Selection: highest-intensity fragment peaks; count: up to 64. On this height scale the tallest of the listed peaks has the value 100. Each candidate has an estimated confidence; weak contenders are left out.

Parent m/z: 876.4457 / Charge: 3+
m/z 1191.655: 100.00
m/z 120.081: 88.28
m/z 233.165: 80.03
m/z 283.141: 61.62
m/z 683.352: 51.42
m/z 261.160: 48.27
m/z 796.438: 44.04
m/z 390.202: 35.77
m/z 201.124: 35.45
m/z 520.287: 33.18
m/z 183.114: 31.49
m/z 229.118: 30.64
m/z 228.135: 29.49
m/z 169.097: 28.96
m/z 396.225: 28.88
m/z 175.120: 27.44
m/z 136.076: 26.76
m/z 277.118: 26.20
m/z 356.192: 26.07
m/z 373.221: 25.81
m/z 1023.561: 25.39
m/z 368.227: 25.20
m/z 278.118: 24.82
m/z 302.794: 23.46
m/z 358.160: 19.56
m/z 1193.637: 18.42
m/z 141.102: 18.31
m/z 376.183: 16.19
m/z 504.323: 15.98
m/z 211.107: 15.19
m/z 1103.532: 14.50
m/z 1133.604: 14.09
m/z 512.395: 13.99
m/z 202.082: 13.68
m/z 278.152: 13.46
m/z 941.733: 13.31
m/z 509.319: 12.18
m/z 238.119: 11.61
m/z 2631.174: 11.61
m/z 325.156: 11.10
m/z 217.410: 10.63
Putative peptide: GDLNYFAQSNVNIPANLLYFPTR
Probability: 90%
Molecular formula: C121H179N31O35
Theoretical neutral mass: 2626.3180 Da
Share of listed intensity explained: 58%
Residues whose order the peaks leave open: G1-I13, P14-A15, N16-L17, P21-T22
Peak assignments: 120.081 is imm(F), 136.076 is imm(Y), 141.102 is int PA-CO, 169.097 is int PA, 175.120 is y(1), 201.124 is int DL-CO, 202.082 is int SN, 228.135 is int LN, 229.118 is int DL, 283.141 is int PAN, 356.192 is y(3)-NH3, 373.221 is y(3), 396.225 is int NIPA, 520.287 is y(4), 683.352 is y(5), 796.438 is y(6), 1023.561 is y(8), 1191.655 is y(10)

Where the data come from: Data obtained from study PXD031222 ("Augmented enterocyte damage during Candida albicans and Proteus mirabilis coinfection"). Species in the dataset: Candida albicans and Proteus mirabilis HI4320. Conditions of this sample: strain: HI4320; medium: KBM cell culture medium; treatment: none (unconditioned medium); time: 5 h. enzyme=trypsin. Spectrometer: Q Exactive HF.